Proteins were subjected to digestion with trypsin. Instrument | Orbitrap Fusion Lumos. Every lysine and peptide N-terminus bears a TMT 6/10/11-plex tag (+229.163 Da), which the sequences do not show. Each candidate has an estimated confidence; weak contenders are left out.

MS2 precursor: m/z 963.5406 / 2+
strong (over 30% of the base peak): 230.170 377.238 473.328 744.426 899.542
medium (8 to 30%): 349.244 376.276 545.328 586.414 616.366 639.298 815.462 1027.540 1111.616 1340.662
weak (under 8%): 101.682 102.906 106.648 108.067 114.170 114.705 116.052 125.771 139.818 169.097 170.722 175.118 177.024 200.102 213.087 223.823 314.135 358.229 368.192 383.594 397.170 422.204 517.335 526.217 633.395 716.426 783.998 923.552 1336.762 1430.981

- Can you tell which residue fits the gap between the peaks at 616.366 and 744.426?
  Subtraction gives 128.060, which matches the residue mass of glutamine (Q) (128.059).

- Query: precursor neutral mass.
  With 1.00728 as the proton mass, (m/z − 1.00728) × 2 = 1925.067 Da.

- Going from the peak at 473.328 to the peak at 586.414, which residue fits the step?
  gap=113.086; residue=leucine or isoleucine (L/I); residue mass=113.084

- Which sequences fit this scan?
    FPAAQAPDPSEIPK [near certain]

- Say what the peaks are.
  internal PA = 169.097, internal AQ = 200.102, internal PD = 213.087, intact tag = 230.170, internal PSE = 314.135, a1 = 349.244, internal PAAQ = 368.192, y1 = 376.276, b1 = 377.238, internal PDPS = 397.170, y2 = 473.328, a3 = 517.335, internal PDPSE = 526.217, b3 = 545.328, y3 = 586.414, b4 = 616.366, internal PDPSEI = 639.298, a5 = 716.426, b5 = 744.426, b6 = 815.462, y6 = 899.542, b8 = 1027.540, y8 = 1111.616, b11 = 1340.662

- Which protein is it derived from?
  Actin binding LIM protein 1 (ABLIM1, A0A8C0TPP1), residues 606 to 619.

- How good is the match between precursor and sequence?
  The error is +0.1 ppm relative to the theoretical m/z of 963.5405.

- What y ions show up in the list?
  y1, y2, y3, y6 and y8.